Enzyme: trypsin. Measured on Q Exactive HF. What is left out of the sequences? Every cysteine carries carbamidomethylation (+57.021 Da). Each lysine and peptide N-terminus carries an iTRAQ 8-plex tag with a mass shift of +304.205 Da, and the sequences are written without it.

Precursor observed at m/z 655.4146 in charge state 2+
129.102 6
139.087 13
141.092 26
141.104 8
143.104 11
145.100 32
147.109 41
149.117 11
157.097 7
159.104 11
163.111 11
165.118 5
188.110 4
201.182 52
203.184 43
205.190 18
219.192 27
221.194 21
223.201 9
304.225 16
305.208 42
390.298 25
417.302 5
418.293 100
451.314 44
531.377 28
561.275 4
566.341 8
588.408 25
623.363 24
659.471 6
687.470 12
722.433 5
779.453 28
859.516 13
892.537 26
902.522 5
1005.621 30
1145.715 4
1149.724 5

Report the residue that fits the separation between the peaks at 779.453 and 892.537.
Taking the difference yields 113.084, in agreement with leucine or isoleucine (L/I), residue mass 113.084.

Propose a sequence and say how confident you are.
IIGVGDK (confidence 99%)

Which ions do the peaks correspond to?
418.293	b1
451.314	y1
531.377	b2
779.453	y5
892.537	y6
588.408	b3
390.298	a1
623.363	y3
859.516	b6
687.470	b4
566.341	y2
157.097	int GV
659.471	a4
129.102	int GV-CO
722.433	y4

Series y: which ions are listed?
y1, y2, y3, y4, y5 and y6.

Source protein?
ATP synthase subunit gamma (ATP5F1C, A0A452F509), residues 130 to 136 (other genes whose proteins hold it: 1).